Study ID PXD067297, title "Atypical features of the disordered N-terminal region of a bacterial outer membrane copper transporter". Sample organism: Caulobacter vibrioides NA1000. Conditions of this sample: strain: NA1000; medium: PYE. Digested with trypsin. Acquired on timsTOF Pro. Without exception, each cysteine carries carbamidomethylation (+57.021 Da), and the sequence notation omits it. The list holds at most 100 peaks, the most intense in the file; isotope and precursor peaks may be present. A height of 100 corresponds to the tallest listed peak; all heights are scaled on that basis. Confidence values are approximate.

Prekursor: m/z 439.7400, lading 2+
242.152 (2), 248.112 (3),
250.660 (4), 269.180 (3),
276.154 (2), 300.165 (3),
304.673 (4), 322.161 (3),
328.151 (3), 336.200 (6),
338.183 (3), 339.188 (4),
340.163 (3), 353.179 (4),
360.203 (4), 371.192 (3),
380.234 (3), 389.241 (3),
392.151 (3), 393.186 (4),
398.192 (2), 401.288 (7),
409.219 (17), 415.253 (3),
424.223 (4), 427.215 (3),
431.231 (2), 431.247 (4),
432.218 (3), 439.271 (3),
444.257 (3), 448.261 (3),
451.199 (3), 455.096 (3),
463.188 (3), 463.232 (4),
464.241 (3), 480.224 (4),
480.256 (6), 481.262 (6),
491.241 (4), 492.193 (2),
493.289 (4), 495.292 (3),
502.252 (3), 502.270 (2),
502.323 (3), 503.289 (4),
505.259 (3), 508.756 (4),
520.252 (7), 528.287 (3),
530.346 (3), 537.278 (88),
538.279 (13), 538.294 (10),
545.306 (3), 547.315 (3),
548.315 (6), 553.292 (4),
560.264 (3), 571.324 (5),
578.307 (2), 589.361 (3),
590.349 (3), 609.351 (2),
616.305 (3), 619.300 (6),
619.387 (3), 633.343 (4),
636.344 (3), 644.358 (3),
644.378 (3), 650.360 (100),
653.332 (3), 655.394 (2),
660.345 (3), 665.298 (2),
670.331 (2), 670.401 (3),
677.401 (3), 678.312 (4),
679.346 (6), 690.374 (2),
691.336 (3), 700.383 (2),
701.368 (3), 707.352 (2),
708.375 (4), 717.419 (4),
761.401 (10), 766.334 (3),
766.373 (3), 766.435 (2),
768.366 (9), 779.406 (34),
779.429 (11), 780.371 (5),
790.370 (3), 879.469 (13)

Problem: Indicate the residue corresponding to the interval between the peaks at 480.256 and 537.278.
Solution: gap=57.022; residue=glycine (G); residue mass=57.021

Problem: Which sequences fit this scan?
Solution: VEIGAAYR
Confidence: 0.99
Also possible: none found

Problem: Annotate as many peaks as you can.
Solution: y6+ at 650.360, y5+ at 537.278, y7+ at 779.406, y3+ at 409.219, y5+ M+1 at 538.279, y7-H2O+ at 761.401, y5-NH3+ at 520.252, y4+ at 480.256, y4-NH3+ at 463.232, y2+ at 338.183, internal EIGA at 371.192, precursor-NH3++ at 431.231